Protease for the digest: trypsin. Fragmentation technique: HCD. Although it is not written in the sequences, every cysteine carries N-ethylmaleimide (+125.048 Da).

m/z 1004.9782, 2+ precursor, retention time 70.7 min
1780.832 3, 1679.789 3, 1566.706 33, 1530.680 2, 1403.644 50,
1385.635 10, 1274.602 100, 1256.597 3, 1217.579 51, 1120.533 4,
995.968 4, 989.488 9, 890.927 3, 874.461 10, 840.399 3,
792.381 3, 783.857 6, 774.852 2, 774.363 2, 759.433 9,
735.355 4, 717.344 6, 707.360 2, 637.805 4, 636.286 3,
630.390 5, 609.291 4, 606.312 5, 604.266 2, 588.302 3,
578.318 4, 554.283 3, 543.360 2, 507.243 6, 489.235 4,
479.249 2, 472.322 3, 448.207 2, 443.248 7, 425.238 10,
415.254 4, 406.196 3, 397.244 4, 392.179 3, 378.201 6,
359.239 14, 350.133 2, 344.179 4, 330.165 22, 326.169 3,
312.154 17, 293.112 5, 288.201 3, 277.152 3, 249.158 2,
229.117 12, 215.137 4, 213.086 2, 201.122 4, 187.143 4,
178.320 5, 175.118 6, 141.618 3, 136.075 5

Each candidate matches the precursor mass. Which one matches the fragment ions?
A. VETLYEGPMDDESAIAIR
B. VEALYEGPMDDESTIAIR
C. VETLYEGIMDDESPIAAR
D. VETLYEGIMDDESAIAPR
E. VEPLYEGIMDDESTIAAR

A (VETLYEGPMDDESAIAIR). b and y ions with a match: 27 for A, 8 for B, 18 for C, 18 for D and 6 for E.

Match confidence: 0.99
Matched peaks: 175.118 y1 | 288.201 y2 | 359.239 y3 | 472.322 y4 | 543.360 y5 | 630.390 y6 | 759.433 y7 | 874.461 y8 | 989.488 y9 | 1120.533 y10 | 1217.579 y11 | 609.291 y11 2+ | 1274.602 y12 | 637.805 y12 2+ | 1403.644 y13 | 1566.706 y14 | 783.857 y14 2+ | 1679.789 y15 | 840.399 y15 2+ | 1780.832 y16 | 890.927 y16 2+ | 229.117 b2 | 330.165 b3 | 443.248 b4 | 606.312 b5 | 735.355 b6 | 792.381 b7 | 1256.597 y12-H2O | 1385.635 y13-H2O | 774.852 y14-H2O 2+ | 312.154 b3-H2O | 425.238 b4-H2O | 588.302 b5-H2O | 717.344 b6-H2O | 774.363 b7-H2O | 201.122 a2 | 415.254 a4 | 578.318 a5 | 707.360 a6 | 995.968 prec-H2O 2+ | 187.143 internal-TL-CO | 215.137 internal-TL | 249.158 internal-LY-CO | 277.152 internal-LY | 293.112 internal-YE | 326.169 internal-ETL-H2O | 344.179 internal-ETL | 350.133 internal-YEG | 378.201 internal-TLY | 406.196 internal-LYE | 507.243 internal-ETLY | 136.075 imm(Y)